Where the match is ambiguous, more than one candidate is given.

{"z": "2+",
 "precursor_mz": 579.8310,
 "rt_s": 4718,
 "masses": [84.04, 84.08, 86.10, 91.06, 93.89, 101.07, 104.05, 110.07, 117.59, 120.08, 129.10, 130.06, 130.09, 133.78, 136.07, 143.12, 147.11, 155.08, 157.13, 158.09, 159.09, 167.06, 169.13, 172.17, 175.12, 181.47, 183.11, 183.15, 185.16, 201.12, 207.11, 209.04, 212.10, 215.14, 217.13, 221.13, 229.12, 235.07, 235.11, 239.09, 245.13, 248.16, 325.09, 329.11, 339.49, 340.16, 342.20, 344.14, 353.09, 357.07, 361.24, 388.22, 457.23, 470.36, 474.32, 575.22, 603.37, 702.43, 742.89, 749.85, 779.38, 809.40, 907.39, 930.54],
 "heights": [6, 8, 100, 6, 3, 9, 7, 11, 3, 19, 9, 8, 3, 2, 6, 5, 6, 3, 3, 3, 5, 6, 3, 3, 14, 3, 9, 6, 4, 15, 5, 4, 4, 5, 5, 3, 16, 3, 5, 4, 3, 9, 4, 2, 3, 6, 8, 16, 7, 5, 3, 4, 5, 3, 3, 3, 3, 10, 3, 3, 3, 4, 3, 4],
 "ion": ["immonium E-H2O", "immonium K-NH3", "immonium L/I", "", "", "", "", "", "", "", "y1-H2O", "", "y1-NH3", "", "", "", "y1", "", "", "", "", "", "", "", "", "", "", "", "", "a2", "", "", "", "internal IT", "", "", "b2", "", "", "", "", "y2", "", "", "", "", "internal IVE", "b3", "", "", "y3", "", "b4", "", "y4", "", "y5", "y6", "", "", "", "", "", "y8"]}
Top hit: LDDIVELITK
Certainty: 99%
Molecular formula: C52H91N11O18; Calculated mass: 1157.6544 Da; Precursor mass error: -6.0 ppm; Intensity explained: 50%; Bond coverage: 8 of 9; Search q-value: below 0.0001; Protein: Putative site-specific recombinase transmembrane protein (NITMOv2_1330, A0A0K2G9Y1); Protein positions: 460-469; Taxon: Nitrospira moscoviensis; Measured neutral mass: 1157.647 Da

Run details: The origin of the sample is Nitrospira moscoviensis. The sample: run type: fraction series; strain: M-1; genome: NZ_CP011801.1; material: cells; medium: NOB mineral salts medium with nitrite; setting: membrane bioreactor, steady state; extract: soluble protein fraction, high pH reversed-phase fractionated; fraction: high pH fraction 8. The digestion used trypsin. The peptides were measured on Q Exactive.